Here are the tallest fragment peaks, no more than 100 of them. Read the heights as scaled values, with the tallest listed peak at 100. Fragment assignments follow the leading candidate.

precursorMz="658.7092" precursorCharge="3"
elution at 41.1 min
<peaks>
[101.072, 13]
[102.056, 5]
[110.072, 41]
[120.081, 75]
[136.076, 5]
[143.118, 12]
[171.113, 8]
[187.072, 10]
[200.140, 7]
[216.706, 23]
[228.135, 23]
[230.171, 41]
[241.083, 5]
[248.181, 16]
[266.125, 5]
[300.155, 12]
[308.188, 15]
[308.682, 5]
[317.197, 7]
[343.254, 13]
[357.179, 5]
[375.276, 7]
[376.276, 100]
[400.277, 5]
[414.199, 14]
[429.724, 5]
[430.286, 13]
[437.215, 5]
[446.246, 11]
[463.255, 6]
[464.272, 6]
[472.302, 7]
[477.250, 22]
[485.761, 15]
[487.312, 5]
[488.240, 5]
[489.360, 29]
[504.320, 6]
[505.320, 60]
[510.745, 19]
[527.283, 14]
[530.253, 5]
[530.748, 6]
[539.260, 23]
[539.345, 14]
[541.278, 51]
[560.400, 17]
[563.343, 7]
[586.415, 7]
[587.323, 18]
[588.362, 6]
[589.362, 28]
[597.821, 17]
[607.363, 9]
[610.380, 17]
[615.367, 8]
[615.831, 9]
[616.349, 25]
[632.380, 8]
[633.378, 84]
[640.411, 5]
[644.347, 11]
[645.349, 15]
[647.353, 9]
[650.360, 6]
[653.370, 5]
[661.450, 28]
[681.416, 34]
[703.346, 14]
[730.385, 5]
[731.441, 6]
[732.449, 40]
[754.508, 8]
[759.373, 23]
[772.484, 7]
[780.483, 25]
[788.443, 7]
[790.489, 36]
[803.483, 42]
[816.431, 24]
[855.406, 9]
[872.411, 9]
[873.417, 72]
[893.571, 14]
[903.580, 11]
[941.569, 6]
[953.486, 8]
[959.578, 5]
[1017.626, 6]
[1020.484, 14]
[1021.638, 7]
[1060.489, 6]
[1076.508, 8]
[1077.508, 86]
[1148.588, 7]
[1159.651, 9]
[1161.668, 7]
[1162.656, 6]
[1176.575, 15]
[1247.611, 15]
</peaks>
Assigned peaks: {"imm(Q)": 101.072, "imm(E)": 102.056, "imm(H)": 110.072, "imm(Y)": 136.076, "intact tag": 230.171, "y1": 376.276, "b2": 446.246, "b6++": 477.250, "y2": 539.345, "b7++": 541.278, "b8++": 597.821, "y3": 610.380, "b9++": 647.353, "y4": 681.416, "b4": 703.346, "y5": 780.483, "b5": 816.431, "y6": 893.571, "b6": 953.486}
Peptide: [+229.1629]-TN[+0.9840]EQIHQLVAAYK[+229.1629]
Conf.: 0.95
Modified residues: a TMT 6/10/11-plex tag on the N-terminus, deamidation on N2 and a TMT 6/10/11-plex tag on K13
Molecular formula: C83[13C]8H146N20[15N]2O26
Monoisotopic mass: 1973.0988 Da
Intensity explained: 27%
Bonds covered: 10 of 12
Observed mass: 1973.106 Da
Stretches of unproven order: T1-N2, E3-Q4

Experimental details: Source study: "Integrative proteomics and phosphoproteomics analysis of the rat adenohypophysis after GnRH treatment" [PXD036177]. Derived from Rattus norvegicus. Sample conditions: material: adenohypophysis; multiplexed conditions: negative control and GnRH (gonadorelin) treated. Protease for the digest: trypsin. The peptide ions were fragmented by HCD; the mass spectrometer was Q Exactive HF.